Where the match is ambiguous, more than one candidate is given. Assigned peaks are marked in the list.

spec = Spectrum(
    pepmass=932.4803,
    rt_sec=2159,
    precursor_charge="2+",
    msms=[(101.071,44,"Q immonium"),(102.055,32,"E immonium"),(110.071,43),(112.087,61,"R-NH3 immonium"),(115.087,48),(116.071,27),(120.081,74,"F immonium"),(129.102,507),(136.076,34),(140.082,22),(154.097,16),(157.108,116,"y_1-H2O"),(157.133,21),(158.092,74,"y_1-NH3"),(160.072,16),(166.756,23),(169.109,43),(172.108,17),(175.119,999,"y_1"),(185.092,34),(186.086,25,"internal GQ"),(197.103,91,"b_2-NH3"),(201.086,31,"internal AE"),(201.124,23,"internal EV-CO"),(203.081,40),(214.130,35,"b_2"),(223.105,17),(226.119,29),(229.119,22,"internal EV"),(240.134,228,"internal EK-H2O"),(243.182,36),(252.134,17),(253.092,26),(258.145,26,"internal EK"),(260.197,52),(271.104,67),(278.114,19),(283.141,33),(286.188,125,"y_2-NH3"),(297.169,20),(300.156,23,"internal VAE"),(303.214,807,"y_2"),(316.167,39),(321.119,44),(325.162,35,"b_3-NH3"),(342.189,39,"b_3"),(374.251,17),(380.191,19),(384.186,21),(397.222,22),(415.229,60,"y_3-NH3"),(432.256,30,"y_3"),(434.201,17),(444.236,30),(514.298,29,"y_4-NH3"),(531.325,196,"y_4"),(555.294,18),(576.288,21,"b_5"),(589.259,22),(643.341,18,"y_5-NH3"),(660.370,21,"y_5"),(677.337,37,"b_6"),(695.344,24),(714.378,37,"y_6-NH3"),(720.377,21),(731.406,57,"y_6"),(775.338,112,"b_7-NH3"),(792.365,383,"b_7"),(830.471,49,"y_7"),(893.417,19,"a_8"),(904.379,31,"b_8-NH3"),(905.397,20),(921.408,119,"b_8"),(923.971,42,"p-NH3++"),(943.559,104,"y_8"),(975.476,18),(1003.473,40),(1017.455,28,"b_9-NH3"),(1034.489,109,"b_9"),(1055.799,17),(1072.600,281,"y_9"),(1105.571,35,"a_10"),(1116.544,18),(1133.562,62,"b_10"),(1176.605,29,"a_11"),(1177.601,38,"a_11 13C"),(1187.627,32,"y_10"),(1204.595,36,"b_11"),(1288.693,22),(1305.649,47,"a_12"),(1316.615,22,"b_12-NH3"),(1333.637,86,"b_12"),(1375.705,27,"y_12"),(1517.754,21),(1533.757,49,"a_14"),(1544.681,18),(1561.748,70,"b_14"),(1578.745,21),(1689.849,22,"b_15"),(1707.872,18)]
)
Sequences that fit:
* RGQFSTDELVAEVEKR, probability 0.99
Modifications: none; Monoisotopic mass: 1862.9486 Da; Mass error: -1.4 ppm; Share of listed intensity explained: 75%; Bonds covered: 14 of 15; Precursor neutral mass: 1862.946 Da; Residues whose order the peaks leave open: R1-G2

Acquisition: Material from Homo sapiens was analysed. Experimental condition: clinical group: histologically normal; time: adult; material: B cells; extract: basic reversed-phase peptide fractionation; method: basic reversed-phase fractionation, LTQ Orbitrap Velos; fraction: 32. How were the ions fragmented? By HCD.